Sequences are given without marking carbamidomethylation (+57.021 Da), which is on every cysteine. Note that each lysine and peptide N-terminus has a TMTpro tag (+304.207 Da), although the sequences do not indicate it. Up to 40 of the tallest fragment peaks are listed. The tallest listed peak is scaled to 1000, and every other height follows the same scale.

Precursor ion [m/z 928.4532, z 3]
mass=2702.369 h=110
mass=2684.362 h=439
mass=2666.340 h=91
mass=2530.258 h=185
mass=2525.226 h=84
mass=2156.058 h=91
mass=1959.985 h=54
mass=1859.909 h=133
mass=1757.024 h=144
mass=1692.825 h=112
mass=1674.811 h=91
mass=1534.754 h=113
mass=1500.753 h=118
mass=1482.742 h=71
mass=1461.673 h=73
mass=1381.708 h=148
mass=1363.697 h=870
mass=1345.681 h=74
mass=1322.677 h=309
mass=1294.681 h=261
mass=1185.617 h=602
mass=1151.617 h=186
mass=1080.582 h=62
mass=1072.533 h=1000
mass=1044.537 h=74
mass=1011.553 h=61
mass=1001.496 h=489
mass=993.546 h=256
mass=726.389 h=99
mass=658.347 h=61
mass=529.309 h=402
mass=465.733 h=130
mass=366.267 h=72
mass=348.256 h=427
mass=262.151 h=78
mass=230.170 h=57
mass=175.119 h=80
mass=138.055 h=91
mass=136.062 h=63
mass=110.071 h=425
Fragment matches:
  175.119 y1 +R
  262.151 y2 +S
  529.309 y5 +PAV
  1461.673 y15
  658.347 b3 +SEH
  465.733 b6++ +TNG
  1001.496 b7 +A
  1072.533 b8 +A
  1185.617 b9 +L
  1322.677 b10 +H
  1534.754 b12 +PD
  1692.825 b14 +AS
  1959.985 b17 +PAV
  726.389 y8-H3PO4
  993.546 y11-H3PO4
  1080.582 y12-H3PO4
  1151.617 y13-H3PO4
  1363.697 y15-H3PO4
  1500.753 y16-H3PO4
  1674.811 b14-H2O
  1044.537 a8
  1294.681 a10
  110.071 imm(H)
Plausible peptides:
1) SEHTNGAALHPDASPAVAGS(+79.97)PAVSR (prob. 0.98)
Share of listed intensity explained: 72% | Backbone bonds with an ion: 12 of 24 | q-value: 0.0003 | Observed mass: 2782.338 Da | Stretches of unproven order: S1-H3, T4-G6, P11-D12, A13-S14, P15-V17, A18-S20, P21-V23

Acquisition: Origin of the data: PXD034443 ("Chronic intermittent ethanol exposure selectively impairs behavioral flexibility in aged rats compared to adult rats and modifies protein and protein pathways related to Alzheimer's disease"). Species sampled: Rattus norvegicus. The enzyme used for digestion was trypsin. Instrument used: Q Exactive HF.